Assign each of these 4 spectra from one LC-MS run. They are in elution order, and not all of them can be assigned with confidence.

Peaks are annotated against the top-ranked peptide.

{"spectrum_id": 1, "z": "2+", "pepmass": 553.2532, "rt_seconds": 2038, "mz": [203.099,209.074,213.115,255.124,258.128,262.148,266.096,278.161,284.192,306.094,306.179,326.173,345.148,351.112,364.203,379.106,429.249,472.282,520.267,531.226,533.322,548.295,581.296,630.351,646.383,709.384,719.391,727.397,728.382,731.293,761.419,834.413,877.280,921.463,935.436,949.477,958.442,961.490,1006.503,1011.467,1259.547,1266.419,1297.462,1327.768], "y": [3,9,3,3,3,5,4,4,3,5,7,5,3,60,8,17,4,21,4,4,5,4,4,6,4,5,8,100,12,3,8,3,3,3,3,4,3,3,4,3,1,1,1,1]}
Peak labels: no ion series assigned
Shortlist: unassigned

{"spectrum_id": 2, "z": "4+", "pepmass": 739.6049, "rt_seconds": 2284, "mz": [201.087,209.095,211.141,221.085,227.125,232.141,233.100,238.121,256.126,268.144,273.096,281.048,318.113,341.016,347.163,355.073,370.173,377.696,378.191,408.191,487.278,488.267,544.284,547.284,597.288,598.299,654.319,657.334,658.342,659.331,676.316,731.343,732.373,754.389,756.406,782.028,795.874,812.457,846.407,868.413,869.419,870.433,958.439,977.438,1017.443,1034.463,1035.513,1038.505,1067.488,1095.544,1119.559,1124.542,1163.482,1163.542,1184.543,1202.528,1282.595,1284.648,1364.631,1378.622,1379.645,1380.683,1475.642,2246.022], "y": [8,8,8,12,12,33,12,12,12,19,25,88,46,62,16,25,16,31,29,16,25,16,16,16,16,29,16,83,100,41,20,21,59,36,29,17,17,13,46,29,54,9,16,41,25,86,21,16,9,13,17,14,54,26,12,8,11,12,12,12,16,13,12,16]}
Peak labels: no ion series assigned
Shortlist: no peptide assigned

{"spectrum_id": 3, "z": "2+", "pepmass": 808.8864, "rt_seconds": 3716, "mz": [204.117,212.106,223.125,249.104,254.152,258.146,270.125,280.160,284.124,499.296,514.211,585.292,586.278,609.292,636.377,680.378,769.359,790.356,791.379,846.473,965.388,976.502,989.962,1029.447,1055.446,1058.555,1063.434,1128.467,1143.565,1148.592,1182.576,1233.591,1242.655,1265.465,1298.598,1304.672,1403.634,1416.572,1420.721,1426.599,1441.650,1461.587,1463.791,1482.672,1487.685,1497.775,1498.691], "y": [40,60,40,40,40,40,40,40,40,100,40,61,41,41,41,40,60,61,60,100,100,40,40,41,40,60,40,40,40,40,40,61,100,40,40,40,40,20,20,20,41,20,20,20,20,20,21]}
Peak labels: no ion series assigned
Shortlist: no reliable match

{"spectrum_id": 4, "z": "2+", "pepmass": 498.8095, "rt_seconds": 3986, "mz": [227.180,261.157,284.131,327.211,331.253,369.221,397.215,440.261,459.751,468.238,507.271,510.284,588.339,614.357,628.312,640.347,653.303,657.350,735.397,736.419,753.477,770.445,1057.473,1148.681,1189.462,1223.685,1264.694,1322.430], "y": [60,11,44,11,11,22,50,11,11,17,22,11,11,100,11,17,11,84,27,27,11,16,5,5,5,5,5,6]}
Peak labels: no ion series assigned
Shortlist: unassigned

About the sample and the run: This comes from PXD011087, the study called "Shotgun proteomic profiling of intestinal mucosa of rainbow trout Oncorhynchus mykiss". Sample source (organism): Oncorhynchus mykiss. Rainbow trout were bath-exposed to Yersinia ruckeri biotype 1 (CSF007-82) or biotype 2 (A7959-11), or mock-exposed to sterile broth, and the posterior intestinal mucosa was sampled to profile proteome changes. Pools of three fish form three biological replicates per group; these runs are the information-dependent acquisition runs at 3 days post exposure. Sample conditions: material: posterior intestinal mucosa; treatment: Yersinia ruckeri biotype 1 (CSF007-82) bath exposure; time: 3 days post exposure; extract: FASP tryptic digest. Digestion of the proteins employed trypsin. Instrument for these spectra: TripleTOF 5600.